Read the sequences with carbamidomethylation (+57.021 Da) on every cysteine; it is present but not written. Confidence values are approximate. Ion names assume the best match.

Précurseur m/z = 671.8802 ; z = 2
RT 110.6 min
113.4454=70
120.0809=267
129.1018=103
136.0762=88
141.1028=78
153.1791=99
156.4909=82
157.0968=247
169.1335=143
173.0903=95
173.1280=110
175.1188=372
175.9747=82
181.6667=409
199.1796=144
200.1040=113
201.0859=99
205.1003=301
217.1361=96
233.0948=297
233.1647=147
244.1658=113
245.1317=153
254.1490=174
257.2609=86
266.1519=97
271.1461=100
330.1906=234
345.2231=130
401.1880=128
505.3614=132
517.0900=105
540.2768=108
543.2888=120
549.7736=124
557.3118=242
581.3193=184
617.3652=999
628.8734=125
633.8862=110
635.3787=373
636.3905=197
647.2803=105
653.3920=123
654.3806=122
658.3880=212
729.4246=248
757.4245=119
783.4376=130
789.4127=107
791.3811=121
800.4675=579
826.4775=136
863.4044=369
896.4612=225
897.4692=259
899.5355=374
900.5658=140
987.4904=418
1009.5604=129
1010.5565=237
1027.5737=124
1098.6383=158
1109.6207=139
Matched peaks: 175.1188 y1, 658.3880 y6, 729.4246 y7, 800.4675 y8, 899.5355 y9, 1027.5737 y10, 1098.6383 y11, 245.1317 b2, 543.2888 b5, 783.4376 y8-NH3, 1009.5604 y10-H2O, 1010.5565 y10-NH3, 217.1361 a2, 200.1040 AAG internal
Peptide call: LMAQVAAGIEAIR
Conf.: 99%
Modified residues: none
Chemical formula: C58H103N17O17S
Monoisotopic mass: 1341.7439 Da
Precursor mass error: +1.5 ppm
Bonds covered: 7 of 12
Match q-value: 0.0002
From protein: Biotin synthase (bioB, P9WPQ7)
Position in protein: 140-152
Protein's organism: Mycobacterium tuberculosis
Order not fixed by the main ion series: L1-M2, G8-I12

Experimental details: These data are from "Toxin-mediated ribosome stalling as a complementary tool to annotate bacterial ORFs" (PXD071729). Sample from Mycobacterium tuberculosis H37Rv. The peptides come from proteins digested with trypsin. MS used: Orbitrap Eclipse.